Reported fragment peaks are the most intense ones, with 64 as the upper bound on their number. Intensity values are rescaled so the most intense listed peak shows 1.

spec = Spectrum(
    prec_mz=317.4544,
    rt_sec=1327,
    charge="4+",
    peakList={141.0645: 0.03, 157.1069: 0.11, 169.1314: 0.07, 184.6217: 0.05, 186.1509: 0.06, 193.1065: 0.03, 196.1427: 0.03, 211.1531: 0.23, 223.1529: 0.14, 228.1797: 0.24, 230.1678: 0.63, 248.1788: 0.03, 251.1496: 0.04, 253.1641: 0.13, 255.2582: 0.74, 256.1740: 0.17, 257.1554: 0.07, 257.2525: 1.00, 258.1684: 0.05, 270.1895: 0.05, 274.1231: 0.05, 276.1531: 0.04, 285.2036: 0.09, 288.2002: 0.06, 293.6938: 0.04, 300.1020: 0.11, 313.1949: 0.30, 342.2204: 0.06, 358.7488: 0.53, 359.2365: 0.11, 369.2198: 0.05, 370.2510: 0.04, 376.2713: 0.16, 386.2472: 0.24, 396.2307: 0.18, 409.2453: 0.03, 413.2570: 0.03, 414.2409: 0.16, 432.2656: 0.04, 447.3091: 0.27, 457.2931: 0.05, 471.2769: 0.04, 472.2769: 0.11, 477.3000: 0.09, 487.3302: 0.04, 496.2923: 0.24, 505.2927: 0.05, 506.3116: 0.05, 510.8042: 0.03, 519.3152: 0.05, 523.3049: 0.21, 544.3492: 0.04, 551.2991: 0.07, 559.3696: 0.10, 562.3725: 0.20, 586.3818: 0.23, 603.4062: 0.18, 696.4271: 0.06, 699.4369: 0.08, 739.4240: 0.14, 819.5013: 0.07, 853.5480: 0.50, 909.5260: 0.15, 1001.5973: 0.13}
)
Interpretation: RVGTHIRAK(tmt)
How sure: 0.99
Monoisotopic mass: 1265.7883 Da; Mass error: +0.1 ppm; Protein's organism: Homo sapiens; Precursor neutral mass: 1265.788 Da; Residues the ladder does not order: R1-V2
Matched peaks:
  376.27 y1
  447.31 y2
  603.41 y3
  358.75 y4^2
  853.55 y5
  506.31 y7^2
  256.17 b2
  313.19 b3
  414.24 b4
  551.30 b5
  276.15 b5^2
  586.38 y3-17
  293.69 y3-17^2
  396.23 b4-18
  228.18 a2
  285.20 a3
  386.25 a4
  523.30 a5
  230.17 cleaved tag

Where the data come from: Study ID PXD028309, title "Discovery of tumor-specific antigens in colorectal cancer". Species sampled: Homo sapiens. The sample: material: cells; strain: RKO; clinical group: colorectal carcinoma; extract: MHC class I immunoprecipitation (W6/32); tmt channels: four technical replicates of one cell line (126-129). Proteolysis was carried out with trypsin. Spectrometer: Orbitrap Exploris 480.